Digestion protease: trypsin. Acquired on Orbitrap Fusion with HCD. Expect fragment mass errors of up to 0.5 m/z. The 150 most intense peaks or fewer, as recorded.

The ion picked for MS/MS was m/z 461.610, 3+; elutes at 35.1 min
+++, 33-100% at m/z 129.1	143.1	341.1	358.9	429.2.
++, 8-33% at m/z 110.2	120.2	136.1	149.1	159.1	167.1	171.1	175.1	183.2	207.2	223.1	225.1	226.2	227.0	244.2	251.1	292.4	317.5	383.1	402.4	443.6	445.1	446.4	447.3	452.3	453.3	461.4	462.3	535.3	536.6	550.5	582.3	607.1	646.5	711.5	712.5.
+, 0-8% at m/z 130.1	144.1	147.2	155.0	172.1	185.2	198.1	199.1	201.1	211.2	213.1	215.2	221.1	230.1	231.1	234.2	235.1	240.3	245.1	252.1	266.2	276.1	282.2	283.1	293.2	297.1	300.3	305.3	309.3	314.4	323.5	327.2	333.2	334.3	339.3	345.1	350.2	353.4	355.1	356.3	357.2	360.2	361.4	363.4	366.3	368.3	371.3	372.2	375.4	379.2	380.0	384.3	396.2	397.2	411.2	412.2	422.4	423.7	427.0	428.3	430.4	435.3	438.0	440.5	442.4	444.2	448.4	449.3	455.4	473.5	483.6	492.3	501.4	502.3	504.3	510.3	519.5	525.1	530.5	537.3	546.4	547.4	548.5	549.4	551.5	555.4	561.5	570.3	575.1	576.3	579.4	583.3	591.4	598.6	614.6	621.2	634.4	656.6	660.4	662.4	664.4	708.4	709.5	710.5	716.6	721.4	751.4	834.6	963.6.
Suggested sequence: AVIHQLSVYKPK (confidence 99%)
Explained intensity: 16% | Backbone bonds with an ion: 9 of 11 | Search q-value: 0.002
Peak annotations:
ion	m/z
y1	147.2
y2	244.2
y3	372.2
y4	535.3
y5	634.4
y6	721.4
y7	834.6
y9 2+	550.5
y10 2+	607.1
b2	171.1
b5	549.4
b6	662.4
y1-H2O	129.1
y2-H2O	226.2
a2	143.1
H immonium	110.2
Y immonium	136.1